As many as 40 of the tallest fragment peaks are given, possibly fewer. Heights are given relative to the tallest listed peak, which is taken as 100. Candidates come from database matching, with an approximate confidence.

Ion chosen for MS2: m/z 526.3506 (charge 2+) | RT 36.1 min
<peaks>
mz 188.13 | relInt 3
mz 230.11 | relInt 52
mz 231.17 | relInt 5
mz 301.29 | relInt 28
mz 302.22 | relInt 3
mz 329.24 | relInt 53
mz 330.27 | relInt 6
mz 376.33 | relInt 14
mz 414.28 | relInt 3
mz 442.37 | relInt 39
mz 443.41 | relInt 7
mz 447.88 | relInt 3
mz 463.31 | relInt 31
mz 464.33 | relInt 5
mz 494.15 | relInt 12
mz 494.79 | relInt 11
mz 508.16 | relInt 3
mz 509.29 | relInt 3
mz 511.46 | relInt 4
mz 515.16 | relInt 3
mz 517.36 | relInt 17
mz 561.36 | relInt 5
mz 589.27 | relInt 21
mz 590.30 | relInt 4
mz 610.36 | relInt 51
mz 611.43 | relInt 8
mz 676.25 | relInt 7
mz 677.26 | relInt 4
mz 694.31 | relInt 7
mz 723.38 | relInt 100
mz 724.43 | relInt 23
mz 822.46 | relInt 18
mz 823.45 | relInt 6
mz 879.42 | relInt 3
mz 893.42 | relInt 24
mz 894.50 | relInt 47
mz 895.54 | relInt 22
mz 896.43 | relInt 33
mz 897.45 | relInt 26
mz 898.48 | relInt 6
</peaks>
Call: (tmt)-VLAPLPGR
Match confidence: low, 50%
Other contenders: none close
Observed mass: 1050.687 Da
Peak assignments: 301.29 [a1] | 329.24 [y3 or b1] | 414.28 [a2] | 442.37 [b2 or y4] | 517.36 [prec-H2O^2+] | 610.36 [y6] | 611.43 [y6 isotope] | 723.38 [y7] | 724.43 [y7 isotope]

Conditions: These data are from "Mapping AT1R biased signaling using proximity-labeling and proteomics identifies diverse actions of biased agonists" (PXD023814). Sample source (organism): Homo sapiens. Peptides were generated by digestion with trypsin. How were the ions fragmented? By CID. Fragment tolerance: 0.5 m/z.